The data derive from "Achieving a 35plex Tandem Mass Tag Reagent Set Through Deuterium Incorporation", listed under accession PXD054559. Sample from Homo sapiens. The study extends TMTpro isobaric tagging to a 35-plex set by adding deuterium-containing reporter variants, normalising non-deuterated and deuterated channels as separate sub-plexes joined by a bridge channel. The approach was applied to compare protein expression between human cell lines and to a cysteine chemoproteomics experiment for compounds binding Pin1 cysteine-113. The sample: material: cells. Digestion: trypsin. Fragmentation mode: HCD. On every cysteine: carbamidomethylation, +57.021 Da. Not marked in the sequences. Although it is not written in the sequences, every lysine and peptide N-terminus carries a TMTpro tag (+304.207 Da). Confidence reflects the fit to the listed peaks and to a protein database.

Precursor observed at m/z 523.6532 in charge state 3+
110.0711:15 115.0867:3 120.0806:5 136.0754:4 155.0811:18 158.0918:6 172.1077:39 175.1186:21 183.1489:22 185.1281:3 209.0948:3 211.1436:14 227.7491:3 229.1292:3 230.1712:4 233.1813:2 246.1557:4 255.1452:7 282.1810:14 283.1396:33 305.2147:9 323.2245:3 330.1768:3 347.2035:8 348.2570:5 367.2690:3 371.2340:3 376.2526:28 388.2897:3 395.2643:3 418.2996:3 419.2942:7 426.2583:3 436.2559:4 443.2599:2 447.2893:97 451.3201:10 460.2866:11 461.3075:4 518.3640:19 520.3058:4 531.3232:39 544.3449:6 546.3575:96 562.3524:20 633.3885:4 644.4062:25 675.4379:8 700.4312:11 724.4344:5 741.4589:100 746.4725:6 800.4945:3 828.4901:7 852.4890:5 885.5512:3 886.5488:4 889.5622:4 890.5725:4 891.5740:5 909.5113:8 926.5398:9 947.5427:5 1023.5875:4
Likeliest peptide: AAVPGQPLALTAR, probability 99%
Modifications: only the fixed ones
Calculated mass: 1567.9371 Da
Error: +0.4 ppm
Backbone bonds with an ion: 12 of 12
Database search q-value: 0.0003
Order not fixed by the main ion series: none
Fragment assignments: 175.1186 = y(1), 246.1557 = y(2), 347.2035 = y(3), 460.2866 = y(4), 531.3232 = y(5), 644.4062 = y(6), 741.4589 = y(7), 371.2340 = y(7)^2, 926.5398 = y(9), 1023.5875 = y(10), 376.2526 = b(1), 447.2893 = b(2), 546.3575 = b(3), 700.4312 = b(5), 828.4901 = b(6), 158.0918 = y(1)-NH3, 229.1292 = y(2)-NH3, 330.1768 = y(3)-NH3, 443.2599 = y(4)-NH3, 724.4344 = y(7)-NH3, 852.4890 = y(8)-NH3, 426.2583 = y(8)-H2O^2, 909.5113 = y(9)-NH3, 348.2570 = a(1), 419.2942 = a(2), 518.3640 = a(3), 800.4945 = a(6), 155.0811 = internal-PG, 183.1489 = internal-PL-CO, 185.1281 = internal-LA, 211.1436 = internal-PL, 282.1810 = internal-PLA, 283.1396 = internal-PGQ, 395.2643 = internal-PLAL, 305.2147 = intact tag